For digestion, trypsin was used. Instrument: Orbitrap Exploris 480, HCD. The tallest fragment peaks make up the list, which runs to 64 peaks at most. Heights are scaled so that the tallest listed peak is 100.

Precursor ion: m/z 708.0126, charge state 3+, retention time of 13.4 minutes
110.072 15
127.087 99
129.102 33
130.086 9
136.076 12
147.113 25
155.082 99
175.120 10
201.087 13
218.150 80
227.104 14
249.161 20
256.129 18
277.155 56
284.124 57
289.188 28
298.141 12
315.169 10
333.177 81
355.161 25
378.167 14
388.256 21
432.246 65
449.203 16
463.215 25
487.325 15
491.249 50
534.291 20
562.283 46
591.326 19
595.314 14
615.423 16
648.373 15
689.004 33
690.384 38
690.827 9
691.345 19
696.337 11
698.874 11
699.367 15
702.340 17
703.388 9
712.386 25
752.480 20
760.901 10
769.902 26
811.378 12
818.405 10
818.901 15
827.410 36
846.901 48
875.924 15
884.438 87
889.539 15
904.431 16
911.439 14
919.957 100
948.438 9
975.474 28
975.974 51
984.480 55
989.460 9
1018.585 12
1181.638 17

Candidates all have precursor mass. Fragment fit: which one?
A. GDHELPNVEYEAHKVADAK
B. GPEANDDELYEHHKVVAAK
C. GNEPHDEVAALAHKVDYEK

B: GPEANDDELYEHHKVVAAK. The number of matched b and y ions is 4 for A, 20 for B and 2 for C.

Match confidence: confident, 99%
Annotation:
- imm H, 110.072
- a(2)+, 127.087
- y(1)-H2O+, 129.102
- y(1)-NH3+, 130.086
- imm Y, 136.076
- y(1)+, 147.113
- b(2)+, 155.082
- internal EA, 201.087
- y(2)+, 218.150
- internal PE, 227.104
- internal LY-CO, 249.161
- a(3)+, 256.129
- internal LY, 277.155
- b(3)+, 284.124
- y(3)+, 289.188
- internal PEA, 298.141
- b(4)+, 355.161
- y(4)+, 388.256
- y(5)+, 487.325
- y(10)++, 591.326
- y(6)+, 615.423
- y(18)+++, 689.004
- precursor-NH3+++, 702.340
- y(12)-H2O++, 703.388
- y(12)++, 712.386
- y(7)+, 752.480
- y(13)-H2O++, 760.901
- y(13)++, 769.902
- y(14)-H2O++, 818.405
- y(14)-NH3++, 818.901
- y(14)++, 827.410
- y(15)-NH3++, 875.924
- y(15)++, 884.438
- y(8)+, 889.539
- y(16)-NH3++, 911.439
- y(16)++, 919.957
- y(17)-H2O++, 975.474
- y(17)-H2O++ isotope, 975.974
- y(17)++, 984.480
- y(9)+, 1018.585
- y(10)+, 1181.638